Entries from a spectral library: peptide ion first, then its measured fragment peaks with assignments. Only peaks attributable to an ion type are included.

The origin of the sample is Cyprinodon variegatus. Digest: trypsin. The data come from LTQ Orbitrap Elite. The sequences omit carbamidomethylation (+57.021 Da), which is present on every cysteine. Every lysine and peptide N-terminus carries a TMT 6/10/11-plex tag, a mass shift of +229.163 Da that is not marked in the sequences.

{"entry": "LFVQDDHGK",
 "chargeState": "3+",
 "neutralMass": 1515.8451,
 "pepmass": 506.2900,
 "mz": [101.071,110.071,120.081,195.088,225.098,230.170,253.093,315.259,343.195,343.254,368.120,376.276,433.297,455.731,462.328,490.323,561.396,570.356,589.391,685.385,717.449,800.413,832.476,911.447,928.464,930.480,947.503],
 "h": [8,89,17,4,6,61,7,19,4,50,3,18,100,2,13,70,7,48,34,5,7,6,16,10,6,2,18],
 "annotation": ["imm Q","imm H","imm F","internal HG","internal DH-CO","whole tag","internal DH","a1","y4^2","b1","internal DDH","y1","y2","y6-H2O^2","a2","b2","a3","y3","b3","y4","b4","y5","b5","y6-NH3","y6","b6-NH3","b6"]}
Confidence in the match: 0.99

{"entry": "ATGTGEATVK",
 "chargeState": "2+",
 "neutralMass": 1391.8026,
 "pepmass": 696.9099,
 "mz": [230.170,273.213,301.207,374.260,376.276,402.255,459.276,475.344,532.329,560.324,576.392,617.345,647.429,718.393,746.388,776.468,789.427,817.426,833.493,890.483,900.459,918.471,934.535,991.562,999.522,1017.542,1092.610,1392.810],
 "h": [100,25,32,8,36,15,11,17,10,10,15,11,15,18,33,3,5,23,9,8,6,25,5,13,3,8,13,67],
 "annotation": ["whole tag","a1","b1","a2","y1","b2","b3","y2","a4","b4","y3","b5","y4","a6","b6","y5","a7","b7","y6","a8","b8-H2O","b8","y7","y8","b9-H2O","b9","y9","prec"]}
Confidence in the match: 0.99

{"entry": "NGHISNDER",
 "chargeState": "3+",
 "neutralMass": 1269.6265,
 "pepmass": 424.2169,
 "mz": [102.054,110.071,112.087,158.092,167.093,175.119,195.088,202.082,217.082,230.077,230.170,245.077,269.650,286.150,287.135,304.162,316.219,317.110,344.213,373.240,401.235,402.162,419.188,510.298,516.204,533.230,538.293,603.235,620.264,733.346],
 "h": [3,56,2,5,3,17,3,4,2,4,11,3,8,2,5,37,3,5,21,13,60,3,2,100,2,4,28,3,32,11],
 "annotation": ["imm E","imm H","imm R-NH3","y1-NH3","internal GH-CO","y1","internal GH","internal SN","internal DE-CO","internal ND","whole tag","internal DE","b3^2","y2-H2O","y2-NH3","y2","a1","internal SND","b1","a2","b2","y3-NH3","y3","a3","y4-NH3","y4","b3","y5-NH3","y5","y6"]}
Confidence in the match: 0.99